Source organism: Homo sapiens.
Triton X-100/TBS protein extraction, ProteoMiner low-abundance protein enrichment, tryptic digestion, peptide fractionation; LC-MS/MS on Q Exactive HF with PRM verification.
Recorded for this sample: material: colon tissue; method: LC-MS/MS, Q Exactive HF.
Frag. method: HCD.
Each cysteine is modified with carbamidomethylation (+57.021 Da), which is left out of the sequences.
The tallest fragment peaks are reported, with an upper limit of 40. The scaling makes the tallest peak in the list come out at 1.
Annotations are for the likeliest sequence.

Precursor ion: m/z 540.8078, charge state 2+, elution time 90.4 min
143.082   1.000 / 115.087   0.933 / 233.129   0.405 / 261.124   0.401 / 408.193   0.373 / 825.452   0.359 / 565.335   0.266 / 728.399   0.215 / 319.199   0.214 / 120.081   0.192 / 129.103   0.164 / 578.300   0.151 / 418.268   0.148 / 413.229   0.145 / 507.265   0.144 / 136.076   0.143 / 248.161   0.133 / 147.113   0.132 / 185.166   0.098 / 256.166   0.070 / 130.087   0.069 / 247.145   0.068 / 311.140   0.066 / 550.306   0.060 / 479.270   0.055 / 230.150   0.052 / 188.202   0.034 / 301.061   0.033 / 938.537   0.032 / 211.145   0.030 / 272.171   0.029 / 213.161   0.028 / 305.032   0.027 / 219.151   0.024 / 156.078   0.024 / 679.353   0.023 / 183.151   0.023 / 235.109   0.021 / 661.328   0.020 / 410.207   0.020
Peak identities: 143.082 = b1, 115.087 = a1, 233.129 = int PY-28, 261.124 = int PY, 408.193 = int PYF, 825.452 = y7, 565.335 = y5, 728.399 = y6, 319.199 = y3, 120.081 = F immonium, 129.103 = y1-18, 578.300 = int PYFVA, 418.268 = y4, 413.229 = y7^2+, 507.265 = int PYFV, 136.076 = Y immonium, 248.161 = y2, 147.113 = y1, 256.166 = b2, 130.087 = y1-17, 247.145 = int FV, 311.140 = int YF, 230.150 = y2-18, 938.537 = y8, 211.145 = int LP, 219.151 = int FV-28, 183.151 = int LP-28, 410.207 = int YFV
Best match: [+43.0058]-VLPYFVATK [0.99]
Molecular formula: C53H81N11O13 | Precursor error: -0.4 ppm | Bonds covered: 8 of 8 | Protein: Very-long-chain 3-oxoacyl-CoA reductase (HSD17B12, Q53GQ0)